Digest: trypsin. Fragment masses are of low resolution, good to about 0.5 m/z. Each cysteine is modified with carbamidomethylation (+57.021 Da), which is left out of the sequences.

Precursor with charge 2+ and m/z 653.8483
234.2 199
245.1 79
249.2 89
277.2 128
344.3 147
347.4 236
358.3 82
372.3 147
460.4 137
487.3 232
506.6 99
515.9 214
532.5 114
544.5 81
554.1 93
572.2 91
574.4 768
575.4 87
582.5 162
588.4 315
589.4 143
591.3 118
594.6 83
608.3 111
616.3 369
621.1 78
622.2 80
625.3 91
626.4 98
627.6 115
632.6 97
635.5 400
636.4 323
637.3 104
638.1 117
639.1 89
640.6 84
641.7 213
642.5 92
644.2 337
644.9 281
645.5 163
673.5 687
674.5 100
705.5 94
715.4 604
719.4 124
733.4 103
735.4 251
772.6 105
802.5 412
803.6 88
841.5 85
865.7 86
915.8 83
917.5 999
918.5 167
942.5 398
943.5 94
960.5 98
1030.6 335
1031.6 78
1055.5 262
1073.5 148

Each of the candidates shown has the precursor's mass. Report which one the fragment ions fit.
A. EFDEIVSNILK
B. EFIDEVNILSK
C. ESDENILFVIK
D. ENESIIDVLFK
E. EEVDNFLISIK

Choice B, EFIDEVNILSK. Ion matches (b and y): 9 for A, 14 for B, 3 for C, 5 for D and 5 for E.

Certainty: very strong, 99%
Annotation:
234.2 y2
249.2 a2
277.2 b2
347.4 y3
372.3 b3-H2O
460.4 y4
487.3 b4-H2O
515.9 y9(2+)
574.4 y5
575.4 y5+i
616.3 b5-H2O
644.9 precursor-H2O(2+)
673.5 y6
674.5 y6+i
715.4 b6-H2O
733.4 b6
802.5 y7
803.6 y7+i
917.5 y8
918.5 y8+i
942.5 b8-H2O
960.5 b8
1030.6 y9
1031.6 y9+i
1073.5 b9